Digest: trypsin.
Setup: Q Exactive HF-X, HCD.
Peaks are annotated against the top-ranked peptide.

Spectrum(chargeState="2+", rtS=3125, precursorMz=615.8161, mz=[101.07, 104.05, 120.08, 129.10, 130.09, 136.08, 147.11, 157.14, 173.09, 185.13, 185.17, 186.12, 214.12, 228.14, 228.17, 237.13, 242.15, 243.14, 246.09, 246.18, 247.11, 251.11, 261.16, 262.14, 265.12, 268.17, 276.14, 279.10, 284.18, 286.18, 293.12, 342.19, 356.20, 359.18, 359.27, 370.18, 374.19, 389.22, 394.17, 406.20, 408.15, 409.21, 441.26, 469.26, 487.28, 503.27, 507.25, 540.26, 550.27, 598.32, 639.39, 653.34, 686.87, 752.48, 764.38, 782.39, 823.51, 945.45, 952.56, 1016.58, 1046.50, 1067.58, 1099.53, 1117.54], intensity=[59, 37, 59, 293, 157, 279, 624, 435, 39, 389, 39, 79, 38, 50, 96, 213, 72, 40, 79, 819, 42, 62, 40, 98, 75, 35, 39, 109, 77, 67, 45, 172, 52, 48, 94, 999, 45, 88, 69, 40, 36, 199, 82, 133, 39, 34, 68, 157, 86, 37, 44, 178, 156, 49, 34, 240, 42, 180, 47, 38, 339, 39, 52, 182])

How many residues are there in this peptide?
10 residues in total.

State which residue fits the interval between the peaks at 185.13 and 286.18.
The step is 101.05; threonine (T) has residue mass 101.05 and matches it.

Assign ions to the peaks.
| m/z | ion |
|---|---|
| 147.11 | y1 +K |
| 262.14 | y2 +D |
| 409.21 | y3 +F |
| 540.26 | y4 +M |
| 653.34 | y5 +L |
| 782.39 | y6 +E |
| 945.45 | y7 +Y |
| 1046.50 | y8 +T |
| 1117.54 | y9 +A |
| 185.13 | b2 +IA |
| 286.18 | b3 +T |
| 129.10 | y1-H2O |
| 130.09 | y1-NH3 |
| 764.38 | y6-H2O |
| 1099.53 | y9-H2O |
| 550.27 | y9-H2O^2+ |
| 268.17 | b3-H2O |
| 157.14 | a2 |
| 173.09 | internal-AT |
| 237.13 | internal-TY-CO |
| 243.14 | internal-EL |
| 247.11 | internal-TY-H2O |
| 265.12 | internal-TY |
| 293.12 | internal-YE |
| 394.17 | internal-TYE |
| 406.20 | internal-YEL |
| 104.05 | imm(M) |
| 120.08 | imm(F) |
| 136.08 | imm(Y) |

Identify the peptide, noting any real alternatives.
IATYELMFDK
Confidence in the match: confident

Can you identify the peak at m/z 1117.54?
Assignment for m/z 1117.54: y9, i.e. the last 9 residues (ATYELMFDK), charge 1+.

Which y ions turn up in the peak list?
y1, y2, y3, y4, y5, y6, y7, y8 and y9.